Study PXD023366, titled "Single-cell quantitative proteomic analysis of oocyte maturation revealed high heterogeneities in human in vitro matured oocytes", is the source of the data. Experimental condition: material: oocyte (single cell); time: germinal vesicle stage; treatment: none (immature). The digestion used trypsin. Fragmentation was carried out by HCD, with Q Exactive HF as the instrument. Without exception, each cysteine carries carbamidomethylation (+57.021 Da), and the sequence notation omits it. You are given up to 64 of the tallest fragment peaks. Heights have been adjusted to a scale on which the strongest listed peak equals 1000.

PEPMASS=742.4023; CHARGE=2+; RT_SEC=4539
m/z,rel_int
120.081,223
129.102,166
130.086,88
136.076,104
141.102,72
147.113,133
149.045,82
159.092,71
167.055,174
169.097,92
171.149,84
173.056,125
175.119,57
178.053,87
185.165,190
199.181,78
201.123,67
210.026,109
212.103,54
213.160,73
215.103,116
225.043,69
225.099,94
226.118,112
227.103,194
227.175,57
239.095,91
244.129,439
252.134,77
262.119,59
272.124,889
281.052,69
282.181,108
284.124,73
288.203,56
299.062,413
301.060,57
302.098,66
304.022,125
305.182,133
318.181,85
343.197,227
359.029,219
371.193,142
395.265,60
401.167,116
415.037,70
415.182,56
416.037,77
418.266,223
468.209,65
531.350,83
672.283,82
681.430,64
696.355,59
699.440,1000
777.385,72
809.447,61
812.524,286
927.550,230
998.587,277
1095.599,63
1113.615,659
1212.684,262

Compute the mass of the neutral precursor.
Computed: 1482.790 Da. Method: (m/z − 1.00728) × 2.

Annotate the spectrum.
y7+ = 699.440; b3+ = 272.124; y11+ = 1113.615; a3+ = 244.129; y8+ = 812.524; y10+ = 998.587; y12+ = 1212.684; y9+ = 927.550; a4+ = 343.197; y4+ = 418.266; y1-H2O+ = 129.102; b4+ = 371.193; y3+ = 305.182; y1+ = 147.113; b2+ = 173.056; int VD = 215.103; int VDAD = 401.167; int IPA = 282.181; int PA = 169.097; y1-NH3+ = 130.086; y5+ = 531.350; b7+ = 672.283; int LL-CO = 199.181; int PA-CO = 141.102; int DAD = 302.098; b5-H2O+ = 468.209; y7-H2O+ = 681.430; y11-H2O+ = 1095.599; int IPAL = 395.265; int LL = 227.175; int DADI = 415.182

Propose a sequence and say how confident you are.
{"N[Deamidated]GVVDADIPALLGTK": "98%"}

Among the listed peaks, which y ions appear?
y1, y3, y4, y5, y7, y8, y9, y10, y11 and y12.

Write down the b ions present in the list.
b2, b3, b4 and b7.